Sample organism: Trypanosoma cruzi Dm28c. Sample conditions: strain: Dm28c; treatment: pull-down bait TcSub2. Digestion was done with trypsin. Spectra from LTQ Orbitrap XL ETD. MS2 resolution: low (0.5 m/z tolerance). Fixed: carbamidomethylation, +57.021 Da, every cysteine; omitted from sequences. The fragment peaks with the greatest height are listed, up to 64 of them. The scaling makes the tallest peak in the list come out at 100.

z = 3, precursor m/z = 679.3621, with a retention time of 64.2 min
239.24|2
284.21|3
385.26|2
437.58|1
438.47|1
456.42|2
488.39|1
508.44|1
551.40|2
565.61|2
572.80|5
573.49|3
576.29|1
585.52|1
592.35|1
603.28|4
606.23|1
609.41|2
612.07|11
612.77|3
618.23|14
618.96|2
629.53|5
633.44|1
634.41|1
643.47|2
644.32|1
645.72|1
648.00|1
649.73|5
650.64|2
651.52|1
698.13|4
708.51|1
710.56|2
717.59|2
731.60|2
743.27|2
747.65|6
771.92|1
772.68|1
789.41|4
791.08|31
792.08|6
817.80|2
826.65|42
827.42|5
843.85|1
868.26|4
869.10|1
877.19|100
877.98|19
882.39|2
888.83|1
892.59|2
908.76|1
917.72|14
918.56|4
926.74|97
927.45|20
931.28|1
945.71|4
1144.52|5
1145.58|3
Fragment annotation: b(3) at 284.21, y(9) 2+ at 572.80, y(5) at 603.28, y(16)-H2O 3+ at 612.07, y(16) 3+ at 618.23, y(10) 2+ at 629.53, y(11) 2+ at 698.13, y(12) 2+ at 747.65, y(6) at 789.41, y(13) 2+ at 791.08, y(14) 2+ at 826.65, y(15) 2+ at 877.19, y(16)-H2O 2+ at 917.72, y(16) 2+ at 926.74, b(17) 2+ at 945.71, y(9) at 1144.52, y(9) M+1 at 1145.58
Possible peptides:
1. ALVTASVHLPEEWDDILK (0.99)
Chemical formula: C93H146N22O29
Precursor mass error: +0.9 ppm
Bond coverage: 11 of 17
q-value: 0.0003
Taxon: Trypanosoma cruzi
Residues whose order the peaks leave open: A1-L2, P10-E12, D14-L17